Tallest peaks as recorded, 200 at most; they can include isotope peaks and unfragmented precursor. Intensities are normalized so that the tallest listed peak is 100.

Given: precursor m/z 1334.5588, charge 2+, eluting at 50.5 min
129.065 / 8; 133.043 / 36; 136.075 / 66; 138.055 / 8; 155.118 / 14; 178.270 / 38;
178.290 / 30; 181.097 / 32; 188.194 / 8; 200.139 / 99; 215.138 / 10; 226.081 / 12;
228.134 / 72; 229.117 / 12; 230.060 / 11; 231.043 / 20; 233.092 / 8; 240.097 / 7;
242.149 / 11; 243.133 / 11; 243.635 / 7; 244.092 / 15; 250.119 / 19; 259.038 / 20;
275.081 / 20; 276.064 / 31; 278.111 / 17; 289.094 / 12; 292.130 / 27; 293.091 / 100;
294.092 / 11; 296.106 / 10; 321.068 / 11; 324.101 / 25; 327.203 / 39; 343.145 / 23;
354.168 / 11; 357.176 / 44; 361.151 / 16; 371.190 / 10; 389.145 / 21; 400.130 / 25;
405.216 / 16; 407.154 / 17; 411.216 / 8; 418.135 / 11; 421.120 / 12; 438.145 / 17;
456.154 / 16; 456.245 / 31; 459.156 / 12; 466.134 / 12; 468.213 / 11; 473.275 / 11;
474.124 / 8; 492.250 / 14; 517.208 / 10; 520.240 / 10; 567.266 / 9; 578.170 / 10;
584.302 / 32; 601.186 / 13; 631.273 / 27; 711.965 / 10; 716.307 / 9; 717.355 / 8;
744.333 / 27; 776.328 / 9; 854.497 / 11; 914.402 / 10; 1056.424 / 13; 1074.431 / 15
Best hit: (+57.02)-GIVEQC(+57.02)C(+57.02)TSIC(+57.02)SLYQLENYC(+57.02)N
Confidence: 0.40
Matched peaks: 293.091: y2+, 456.154: y3+, 228.134: b2+, 327.203: b3+, 456.245: b4+, 584.302: b5+, 744.333: b6+, 275.081: y2-H2O+, 276.064: y2-NH3+, 438.145: y3-H2O+, 1074.431: b9-H2O+, 200.139: a2+, 343.145: int(SIC(+57.02)-H2O), 357.176: int(VEQ), 361.151: int(SIC(+57.02)), 371.190: int(QLE), 389.145: int(ENY-H2O), 400.130: int(EQC(+57.02)-H2O), 407.154: int(ENY), 418.135: int(EQC(+57.02)), 517.208: int(VEQC(+57.02)), 520.240: int(LENY), 578.170: int(EQC(+57.02)C(+57.02)), 133.043: Imm-C(cam), 136.075: Imm-Y, 294.092: y2+ isotope

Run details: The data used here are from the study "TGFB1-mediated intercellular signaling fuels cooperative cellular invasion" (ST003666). Sample: Homo sapiens. Sample details: material: conditioned medium; strain: leader subpopulation. The proteins underwent trypsin digestion. Instrument: Thermo Orbitrap Fusion Lumos Tribrid (fragmentation by HCD).